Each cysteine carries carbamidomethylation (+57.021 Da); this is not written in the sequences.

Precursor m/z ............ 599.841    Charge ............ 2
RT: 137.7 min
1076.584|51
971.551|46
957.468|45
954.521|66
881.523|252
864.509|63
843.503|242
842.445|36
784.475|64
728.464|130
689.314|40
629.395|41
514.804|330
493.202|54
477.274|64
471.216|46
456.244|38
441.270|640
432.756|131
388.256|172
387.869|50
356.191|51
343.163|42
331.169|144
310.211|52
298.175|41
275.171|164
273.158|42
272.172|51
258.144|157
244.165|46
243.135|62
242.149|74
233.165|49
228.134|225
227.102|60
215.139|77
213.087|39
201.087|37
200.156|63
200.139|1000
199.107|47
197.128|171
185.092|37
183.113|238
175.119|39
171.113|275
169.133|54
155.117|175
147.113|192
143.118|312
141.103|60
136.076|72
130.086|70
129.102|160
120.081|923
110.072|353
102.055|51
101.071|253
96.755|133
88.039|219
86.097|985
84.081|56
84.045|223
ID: NLQDVQIIQK
Reliability: confident, 99%
Molecular formula: C52H91N15O17 | Calculated mass: 1197.6717 Da | Backbone bonds with an ion: 7 of 9
Identified fragments:
- 147.113: y1
- 275.171: y2
- 388.256: y3
- 629.395: y5
- 728.464: y6
- 843.503: y7
- 971.551: y8
- 228.134: b2
- 356.191: b3
- 471.216: b4
- 129.102: y1-18
- 130.086: y1-17
- 258.144: y2-17
- 954.521: y8-17
- 477.274: y8-18^2
- 200.139: a2
- 343.163: int QDV
- 456.244: int LQDV
- 84.045: Q-17 immonium
- 84.081: K-17 immonium
- 86.097: L/I immonium
- 88.039: D immonium
- 101.071: Q immonium

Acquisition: Taxonomy: Trichoplax sp. H2. Conditions of this sample: material: whole animals. Proteins were proteolysed with trypsin. Fragment spectra were generated by HCD and measured on Q Exactive.